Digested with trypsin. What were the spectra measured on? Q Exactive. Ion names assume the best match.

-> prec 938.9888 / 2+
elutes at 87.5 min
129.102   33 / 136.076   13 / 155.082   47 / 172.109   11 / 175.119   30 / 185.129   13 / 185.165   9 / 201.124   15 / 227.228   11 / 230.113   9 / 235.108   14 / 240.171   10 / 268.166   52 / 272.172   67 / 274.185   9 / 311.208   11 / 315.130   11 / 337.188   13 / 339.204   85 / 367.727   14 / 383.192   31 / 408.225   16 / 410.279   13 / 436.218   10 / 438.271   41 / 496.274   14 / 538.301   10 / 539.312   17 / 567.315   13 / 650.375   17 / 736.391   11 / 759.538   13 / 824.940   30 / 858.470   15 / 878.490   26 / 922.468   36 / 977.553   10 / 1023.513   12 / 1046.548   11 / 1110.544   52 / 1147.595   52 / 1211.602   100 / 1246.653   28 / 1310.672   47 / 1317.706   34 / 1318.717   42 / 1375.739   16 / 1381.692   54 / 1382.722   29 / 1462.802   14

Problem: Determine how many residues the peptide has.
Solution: 18 residues.

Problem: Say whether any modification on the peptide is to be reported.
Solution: Yes. Modification(s): oxidation on M16.

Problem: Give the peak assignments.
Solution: 1211.602 (y11) | 339.204 (int. PGLA) | 1381.692 (y13) | 268.166 (int. LPG) | 1147.595 (y11-CH4SO) | 1110.544 (y10) | 1310.672 (y12) | 1318.717 (y13-CH4SO isotope) | 438.271 (int. PGLAV) | 922.468 (y8) | 1317.706 (y13-CH4SO) | 383.192 (b4) | 175.119 (y1) | 824.940 (y16^2+) | 858.470 (y8-CH4SO) | 201.124 (a2) | 496.274 (b5) | 567.315 (b6) | 1023.513 (y9) | 736.391 (y6) | 1046.548 (y10-CH4SO) | 274.185 (y2)

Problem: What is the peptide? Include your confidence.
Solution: DLPGLAVTSTGETLTM(+15.99)VR, very strong

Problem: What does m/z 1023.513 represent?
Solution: m/z 1023.513 is labelled y9, which refers to the last 9 residues (TGETLTMVR), charge 1+.

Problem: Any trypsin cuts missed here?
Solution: Missed cleavages: none.

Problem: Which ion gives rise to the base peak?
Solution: m/z 1211.602 is identified as y11, representing the last 11 residues (TSTGETLTMVR), charge 1+.

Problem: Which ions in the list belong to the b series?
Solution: b4, b5 and b6.